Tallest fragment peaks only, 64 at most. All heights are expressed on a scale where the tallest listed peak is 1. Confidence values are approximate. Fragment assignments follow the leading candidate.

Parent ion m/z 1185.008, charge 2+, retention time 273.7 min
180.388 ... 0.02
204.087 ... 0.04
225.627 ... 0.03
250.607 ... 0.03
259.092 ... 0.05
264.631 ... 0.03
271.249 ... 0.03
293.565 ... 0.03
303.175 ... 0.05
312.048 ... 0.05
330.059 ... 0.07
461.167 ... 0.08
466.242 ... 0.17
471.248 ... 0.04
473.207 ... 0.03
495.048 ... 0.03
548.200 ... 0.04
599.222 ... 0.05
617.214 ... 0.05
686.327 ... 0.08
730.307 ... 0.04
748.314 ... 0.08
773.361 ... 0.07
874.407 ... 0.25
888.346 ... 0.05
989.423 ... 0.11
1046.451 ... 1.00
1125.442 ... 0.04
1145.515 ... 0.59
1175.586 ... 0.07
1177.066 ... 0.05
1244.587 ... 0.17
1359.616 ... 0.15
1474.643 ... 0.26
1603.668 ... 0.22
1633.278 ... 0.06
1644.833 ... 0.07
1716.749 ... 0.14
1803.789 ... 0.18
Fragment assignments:
- 303.18: y2
- 466.24: y3
- 686.33: y5
- 773.36: y6
- 874.41: y7
- 989.42: y8
- 1046.45: y9
- 1145.52: y10
- 1244.59: y11
- 1359.62: y12
- 1474.64: y13
- 1603.67: y14
- 1716.75: y15
- 1803.79: y16
- 259.09: b2
- 1125.44: b10
- 461.17: b4-H2O
- 548.20: b5-H2O
- 748.31: b7-H2O
Sequences that fit:
1) EEYGSSLEDDVVGDTSGYYQR [confident, 99%]
Chemical formula: C100H145N25O42; Monoisotopic mass: 2367.9979 Da; Backbone bonds with an ion: 15 of 20; Measured neutral mass: 2368.001 Da; Residues the ladder does not order: Y3-S5, G17-Y18, Q20-R21

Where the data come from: Species of origin: Homo sapiens. The sample: material: cell lysate tryptic digest; method: 1D RP UHPLC-MS/MS, 600 min gradient. Which fragmentation method? HCD.